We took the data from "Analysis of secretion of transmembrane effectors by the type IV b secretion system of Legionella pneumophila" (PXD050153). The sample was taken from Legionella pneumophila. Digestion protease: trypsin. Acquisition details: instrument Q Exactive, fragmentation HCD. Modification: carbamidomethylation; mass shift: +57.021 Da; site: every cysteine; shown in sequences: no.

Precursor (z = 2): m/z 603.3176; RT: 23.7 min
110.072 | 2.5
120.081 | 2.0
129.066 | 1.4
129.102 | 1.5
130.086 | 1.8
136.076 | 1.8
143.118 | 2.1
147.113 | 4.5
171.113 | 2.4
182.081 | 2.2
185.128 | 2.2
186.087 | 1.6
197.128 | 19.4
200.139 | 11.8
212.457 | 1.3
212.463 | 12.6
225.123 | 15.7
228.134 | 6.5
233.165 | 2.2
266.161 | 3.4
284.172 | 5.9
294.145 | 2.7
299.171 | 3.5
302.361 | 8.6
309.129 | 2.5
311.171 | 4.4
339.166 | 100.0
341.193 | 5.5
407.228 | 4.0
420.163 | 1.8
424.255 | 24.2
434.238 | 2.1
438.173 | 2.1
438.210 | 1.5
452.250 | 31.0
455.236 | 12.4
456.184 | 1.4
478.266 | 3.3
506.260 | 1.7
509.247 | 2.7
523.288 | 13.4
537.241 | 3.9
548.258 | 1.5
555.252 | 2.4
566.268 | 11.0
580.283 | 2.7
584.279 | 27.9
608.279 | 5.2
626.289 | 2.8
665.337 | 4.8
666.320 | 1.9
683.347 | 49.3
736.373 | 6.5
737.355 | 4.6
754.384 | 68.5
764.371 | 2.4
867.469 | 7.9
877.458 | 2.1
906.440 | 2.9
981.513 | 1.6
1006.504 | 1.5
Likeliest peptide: (pyro)-QINLAVENGHK (99%)
Formula: C52H84N16O17
Error: +0.5 ppm
Share of listed intensity explained: 86%
Backbone bonds with an ion: 9 of 10
Order not shown by the fragments: Q1-I2
Explained peaks: 110.072 H immonium | 129.102 y(1)-H2O | 130.086 y(1)-NH3 | 143.118 AV-CO internal | 147.113 y(1) | 171.113 AV internal | 185.128 LA internal | 197.128 a(2) | 200.139 IN-CO internal | 225.123 b(2) | 228.134 IN internal | 266.161 y(2)-H2O | 284.172 y(2) | 299.171 NLA internal | 309.129 NGH internal | 311.171 a(3) | 339.166 b(3) | 341.193 y(3) | 424.255 a(4) | 434.238 y(8)++ | 438.173 ENGH internal | 438.210 y(4)-NH3 | 452.250 b(4) | 455.236 y(4) | 506.260 b(5)-NH3 | 523.288 b(5) | 566.268 y(5)-H2O | 584.279 y(5) | 665.337 y(6)-H2O | 666.320 y(6)-NH3 | 683.347 y(6) | 736.373 y(7)-H2O | 737.355 y(7)-NH3 | 754.384 y(7) | 867.469 y(8) | 981.513 y(9)